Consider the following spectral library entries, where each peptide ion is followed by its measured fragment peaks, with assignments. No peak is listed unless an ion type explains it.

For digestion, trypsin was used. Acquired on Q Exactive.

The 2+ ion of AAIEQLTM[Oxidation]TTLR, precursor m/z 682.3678
157.133	16	internal AI-CO
175.118	47	y1
185.128	5	internal AI
215.138	21	internal LT
243.133	24	internal IE
256.164	49	b3
371.190	29	internal IEQ
385.207	5	b4
481.258	5	y8-H2O(2+)
490.295	14	y4
513.264	6	b5
637.330	19	y5
674.379	35	y6-CH4SO
738.378	100	y6
787.463	32	y7-CH4SO
851.460	78	y7
915.525	31	y8-CH4SO
979.518	77	y8
1044.566	29	y9-CH4SO
1108.562	63	y9
Probability: 99%

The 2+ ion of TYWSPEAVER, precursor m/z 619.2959
159.090	44	Imm-W
175.118	20	y1
237.121	100	a2
265.116	22	b2
274.116	4	internal WS
350.682	13	y6(2+)
474.263	14	y4
538.222	2	b4
700.356	71	y6
787.388	58	y7
973.467	85	y8
Probability: 99%

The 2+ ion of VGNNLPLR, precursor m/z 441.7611
157.096	13	b2
175.118	21	y1
229.092	6	internal NN
271.138	3	b3
286.113	3	internal GNN
288.201	8	y2
368.154	5	b4-NH3
368.226	11	y3-NH3
385.253	100	y3
498.337	25	y4
612.378	23	y5
709.395	4	y6-NH3
726.420	29	y6
766.414	19	y7-NH3
783.442	83	y7
Probability: 99%